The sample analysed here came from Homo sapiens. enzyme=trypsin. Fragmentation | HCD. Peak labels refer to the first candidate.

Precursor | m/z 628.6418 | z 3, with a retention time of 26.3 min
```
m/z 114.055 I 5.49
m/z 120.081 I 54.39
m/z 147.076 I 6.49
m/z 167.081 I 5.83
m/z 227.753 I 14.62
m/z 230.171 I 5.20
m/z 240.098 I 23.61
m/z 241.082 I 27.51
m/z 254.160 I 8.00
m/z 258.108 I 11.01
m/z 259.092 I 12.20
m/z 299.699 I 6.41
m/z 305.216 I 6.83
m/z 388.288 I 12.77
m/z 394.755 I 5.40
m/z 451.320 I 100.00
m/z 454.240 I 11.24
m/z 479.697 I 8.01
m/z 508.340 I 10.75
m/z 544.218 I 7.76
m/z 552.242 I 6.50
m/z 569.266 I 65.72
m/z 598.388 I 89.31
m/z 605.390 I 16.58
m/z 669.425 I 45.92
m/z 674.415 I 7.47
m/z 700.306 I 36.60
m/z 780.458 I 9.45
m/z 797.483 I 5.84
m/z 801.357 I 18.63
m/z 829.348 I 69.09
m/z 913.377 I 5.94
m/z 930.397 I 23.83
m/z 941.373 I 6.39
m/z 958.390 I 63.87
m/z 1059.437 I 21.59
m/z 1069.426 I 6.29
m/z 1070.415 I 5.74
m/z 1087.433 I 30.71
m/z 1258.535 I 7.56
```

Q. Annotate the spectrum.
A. {"120.081": "immonium F", "240.098": "internal EQ-H2O", "241.082": "internal EE-H2O", "254.160": "b(2)+", "258.108": "internal EQ", "259.092": "internal EE", "299.699": "y(2)++", "305.216": "cleaved tag", "451.320": "y(1)+", "454.240": "b(4)+", "479.697": "b(8)++", "544.218": "b(9)++", "552.242": "b(5)-NH3+", "569.266": "b(5)+", "598.388": "y(2)+", "669.425": "y(3)+", "700.306": "b(6)+", "780.458": "y(4)-NH3+", "797.483": "y(4)+", "801.357": "a(7)+", "829.348": "b(7)+", "930.397": "a(8)+", "941.373": "b(8)-NH3+", "958.390": "b(8)+", "1059.437": "a(9)+", "1069.426": "b(9)-H2O+", "1070.415": "b(9)-NH3+", "1087.433": "b(9)+"}

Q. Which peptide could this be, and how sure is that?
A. RPAEDMEEEQAFK[TMTpro] 0.99

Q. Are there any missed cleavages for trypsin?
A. Count: 0.

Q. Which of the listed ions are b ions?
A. b2, b4, b5, b6, b7, b8 and b9.

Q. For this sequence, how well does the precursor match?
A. The computed m/z is 628.6425; the error is therefore -1.1 ppm.